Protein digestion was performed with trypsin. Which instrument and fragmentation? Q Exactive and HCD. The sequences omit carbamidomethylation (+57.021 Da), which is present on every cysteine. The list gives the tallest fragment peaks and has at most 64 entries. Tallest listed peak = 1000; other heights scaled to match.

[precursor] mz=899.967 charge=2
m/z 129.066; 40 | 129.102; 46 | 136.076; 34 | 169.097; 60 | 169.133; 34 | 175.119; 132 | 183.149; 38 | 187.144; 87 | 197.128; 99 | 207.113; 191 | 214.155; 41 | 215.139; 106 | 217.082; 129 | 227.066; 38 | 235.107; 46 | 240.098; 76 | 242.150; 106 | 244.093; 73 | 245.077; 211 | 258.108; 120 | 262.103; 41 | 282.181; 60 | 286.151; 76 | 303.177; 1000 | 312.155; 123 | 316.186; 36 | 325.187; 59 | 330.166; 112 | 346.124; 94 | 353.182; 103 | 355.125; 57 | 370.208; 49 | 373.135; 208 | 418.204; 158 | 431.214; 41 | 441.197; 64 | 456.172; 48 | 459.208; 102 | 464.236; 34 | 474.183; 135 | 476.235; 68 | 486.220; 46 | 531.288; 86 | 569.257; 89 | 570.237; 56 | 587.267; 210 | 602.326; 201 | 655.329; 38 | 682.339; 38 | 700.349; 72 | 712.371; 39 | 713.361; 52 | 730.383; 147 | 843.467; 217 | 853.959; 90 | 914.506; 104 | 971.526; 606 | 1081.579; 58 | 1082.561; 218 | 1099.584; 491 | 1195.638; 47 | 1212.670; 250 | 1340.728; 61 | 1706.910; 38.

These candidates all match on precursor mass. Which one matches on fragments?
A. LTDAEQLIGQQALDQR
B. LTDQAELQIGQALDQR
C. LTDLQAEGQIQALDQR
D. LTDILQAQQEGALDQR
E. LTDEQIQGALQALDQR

Answer: E
Matched b and y ions by option: 8 for A, 8 for B, 10 for C, 7 for D and 17 for E.

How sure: 99%
Peaks accounted for:
129.066 int. GA
175.119 y1+
187.144 a2+
197.128 b2-H2O+
214.155 int. QI-CO
215.139 b2+
217.082 int. TD
227.066 int. DE-H2O
240.098 int. EQ-H2O
242.150 int. QI
244.093 int. DQ
245.077 int. DE
258.108 int. EQ
286.151 y2-NH3+
303.177 y2+
312.155 b3-H2O+
330.166 b3+
346.124 int. TDE
355.125 int. DEQ-H2O
370.208 int. QIQ
373.135 int. DEQ
418.204 y3+
431.214 a4+
441.197 b4-H2O+
459.208 b4+
474.183 int. TDEQ
486.220 int. DEQI
531.288 y4+
569.257 b5-H2O+
570.237 b5-NH3+
587.267 b5+
602.326 y5+
682.339 b6-H2O+
700.349 b6+
712.371 y6-H2O+
713.361 y6-NH3+
730.383 y6+
843.467 y7+
914.506 y8+
971.526 y9+
1081.579 y10-H2O+
1082.561 y10-NH3+
1099.584 y10+
1195.638 y11-NH3+
1212.670 y11+
1340.728 y12+